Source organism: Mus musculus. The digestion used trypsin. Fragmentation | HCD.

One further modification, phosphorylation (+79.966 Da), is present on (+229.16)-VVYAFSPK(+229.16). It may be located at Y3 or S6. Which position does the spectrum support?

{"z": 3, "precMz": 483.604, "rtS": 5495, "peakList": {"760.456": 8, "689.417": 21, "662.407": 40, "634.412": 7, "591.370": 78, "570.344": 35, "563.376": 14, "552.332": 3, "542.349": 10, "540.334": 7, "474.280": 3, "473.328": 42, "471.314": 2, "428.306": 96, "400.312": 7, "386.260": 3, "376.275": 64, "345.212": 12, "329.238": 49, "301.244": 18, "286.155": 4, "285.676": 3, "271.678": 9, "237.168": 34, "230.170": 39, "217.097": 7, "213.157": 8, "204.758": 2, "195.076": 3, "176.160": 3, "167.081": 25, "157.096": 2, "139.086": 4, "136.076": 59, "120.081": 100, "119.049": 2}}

The observation of b3 at 591.370 and b4 at 662.407 is consistent with S6 and inconsistent with Y3. Modified at S6: (+229.16)-VVYAFS(+79.97)PK(+229.16).

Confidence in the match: confident
Peak annotations: 376.275: y1, 473.328: y2, 237.168: y2++, 329.238: b1, 428.306: b2, 591.370: b3, 662.407: b4, 542.349: y3-H3PO4, 271.678: y3-H3PO4++, 689.417: y4-H3PO4, 345.212: y4-H3PO4++, 760.456: y5-H3PO4, 301.244: a1, 400.312: a2, 563.376: a3, 634.412: a4, 120.081: F immonium, 136.076: Y immonium, 230.170: cleaved tag